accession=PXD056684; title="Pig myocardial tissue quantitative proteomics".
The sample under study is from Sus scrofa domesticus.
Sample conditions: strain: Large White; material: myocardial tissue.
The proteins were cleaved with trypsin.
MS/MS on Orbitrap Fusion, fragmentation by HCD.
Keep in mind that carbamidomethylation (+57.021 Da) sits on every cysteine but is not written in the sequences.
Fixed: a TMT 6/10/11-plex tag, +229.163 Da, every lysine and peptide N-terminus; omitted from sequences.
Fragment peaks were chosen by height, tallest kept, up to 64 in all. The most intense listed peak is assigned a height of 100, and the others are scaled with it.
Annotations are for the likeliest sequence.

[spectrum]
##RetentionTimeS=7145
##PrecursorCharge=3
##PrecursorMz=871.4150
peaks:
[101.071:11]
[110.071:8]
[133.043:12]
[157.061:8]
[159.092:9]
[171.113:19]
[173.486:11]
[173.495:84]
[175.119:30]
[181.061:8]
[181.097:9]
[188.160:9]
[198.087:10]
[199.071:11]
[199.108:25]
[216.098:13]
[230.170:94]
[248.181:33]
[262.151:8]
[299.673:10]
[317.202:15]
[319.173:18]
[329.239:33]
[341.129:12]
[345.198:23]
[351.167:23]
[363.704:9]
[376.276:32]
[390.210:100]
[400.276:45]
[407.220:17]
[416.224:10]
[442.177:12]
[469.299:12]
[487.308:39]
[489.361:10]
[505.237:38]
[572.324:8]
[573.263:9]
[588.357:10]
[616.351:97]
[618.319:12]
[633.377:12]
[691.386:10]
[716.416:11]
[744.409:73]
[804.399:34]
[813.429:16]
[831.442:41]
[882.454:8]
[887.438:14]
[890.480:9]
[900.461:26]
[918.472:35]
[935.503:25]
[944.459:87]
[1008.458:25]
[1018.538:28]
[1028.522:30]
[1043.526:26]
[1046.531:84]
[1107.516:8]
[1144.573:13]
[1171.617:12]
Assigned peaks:
175.119,y1+
262.151,y2+
319.173,y3+
390.210,y4+
505.237,y5+
618.319,y6+
804.399,y7+
1008.458,y9+
1107.516,y10+
329.239,b1+
400.276,b2+
487.308,b3+
616.351,b4+
744.409,b5+
831.442,b6+
918.472,b7+
1046.531,b8+
887.438,y8-CH4SO+
944.459,y9-CH4SO+
1043.526,y10-CH4SO+
1144.573,y11-CH4SO+
469.299,b3-H2O+
813.429,b6-H2O+
900.461,b7-H2O+
1028.522,b8-H2O+
588.357,a4+
716.416,a5+
890.480,a7+
1018.538,a8+
171.113,internal PT-CO
181.097,internal PT-H2O
198.087,internal QS-H2O
199.108,internal PT
216.098,internal QS
101.071,immonium Q
133.043,immonium C(cam)
159.092,immonium W
230.170,cleaved tag
Plausible peptides: {"VASEQSSQPTCTVGM[Oxidation]WIDAGSR": "99%"}
Mass error: +0.9 ppm
Intensity explained: 74%
Bonds covered: 17 of 21
Protein match: Cytochrome b-c1 complex subunit 1, mitochondrial (UQCRC1, A0A8D1YHY6)
Location: 60-81
Organism: Sus scrofa